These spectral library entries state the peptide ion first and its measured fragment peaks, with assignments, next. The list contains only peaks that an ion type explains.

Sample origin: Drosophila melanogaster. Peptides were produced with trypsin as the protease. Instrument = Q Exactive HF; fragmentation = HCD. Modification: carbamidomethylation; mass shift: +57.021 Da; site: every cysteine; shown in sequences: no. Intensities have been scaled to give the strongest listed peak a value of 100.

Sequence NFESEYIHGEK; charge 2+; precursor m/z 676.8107
1091.500,43[y9] 1073.487,13[y9-H2O] 962.459,47[y8] 944.445,3[y8-H2O] 875.429,15[y7] 746.378,17[y6] 583.323,16[y5] 537.250,9[y9-H2O^2+]
470.237,47[y4] 452.225,4[y4-H2O] 391.159,21[b3] 374.138,6[b3-NH3] 333.177,21[y3] 324.131,4[internal-HGE] 277.119,8[internal-FE] 262.118,30[b2]
249.123,8[internal-FE-CO] 245.092,12[b2-NH3] 234.124,100[a2] 147.113,18[y1] 136.076,11[Y immonium] 130.087,9[y1-NH3] 129.103,17[y1-H2O] 120.081,63[F immonium]
110.072,15[H immonium] 102.056,11[E immonium]
Confidence: 99%

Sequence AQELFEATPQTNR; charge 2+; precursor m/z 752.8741
1305.640,18[y11] 1176.607,38[y10] 1063.521,100[y9] 916.446,86[y8] 787.410,81[y7] 716.370,45[y6] 615.318,91[y5] 598.292,10[y5-NH3]
390.202,9[y3] 329.145,81[b3] 200.103,83[b2] 183.076,33[b2-NH3] 175.119,12[y1] 120.081,41[F immonium]
Confidence: 99%

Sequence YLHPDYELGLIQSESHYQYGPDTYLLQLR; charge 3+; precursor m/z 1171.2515
2198.067,4[y18] 1853.884,9[y15] 1629.842,21[y13] 1549.755,57[y26^2+] 1540.745,15[y26-H2O^2+] 1501.250,4[y25^2+] 1466.752,22[y12] 1449.733,11[y12-NH3]
1442.714,4[b12] 1338.708,34[y11] 1314.654,4[b11] 1241.120,9[y21^2+] 1201.584,9[b10] 1183.574,4[b10-H2O] 1175.645,50[y10] 1169.038,3[b19^2+]
1118.619,20[y9] 1088.516,12[b9] 1087.514,9[b18^2+] 1079.200,7[y27^3+] 1031.484,3[b8] 1023.484,3[b17^2+] 941.948,3[b16^2+] 932.942,3[b16-H2O^2+]
906.544,23[y7] 883.938,6[y14^2+] 789.369,4[b6] 642.428,4[y5] 529.347,4[y4] 505.192,4[internal-PDYE] 416.266,3[y3] 414.213,100[b3]
396.203,22[b3-H2O] 288.202,4[y2] 243.134,4[internal-EL]
Confidence: 90%

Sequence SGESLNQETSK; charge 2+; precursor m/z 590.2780
906.454,99[y8] 889.421,7[y8-NH3] 819.425,53[y7] 706.337,100[y6] 689.308,24[y6-NH3] 592.294,11[y5] 581.276,7[precursor-H2O^2+] 575.270,12[y5-NH3]
464.234,35[y4] 446.223,9[y4-H2O] 361.137,13[b4] 343.124,21[b4-H2O] 335.192,33[y3] 274.103,53[b3] 256.093,20[b3-H2O] 246.109,7[a3]
243.108,10[internal-NQ] 234.145,21[y2] 217.082,22[internal-ES] 201.123,9[internal-SL] 199.071,30[internal-ES-H2O] 189.088,8[internal-TS] 187.072,23[internal-GE] 173.128,20[internal-SL-CO]
147.114,39[y1] 145.061,82[b2] 130.086,22[y1-NH3] 129.102,43[y1-H2O] 117.066,33[a2] 102.056,90[E immonium] 87.056,8[N immonium] 86.097,37[L/I immonium]
84.081,40[K-NH3 immonium] 84.045,31[E-H2O immonium]
Confidence: 99%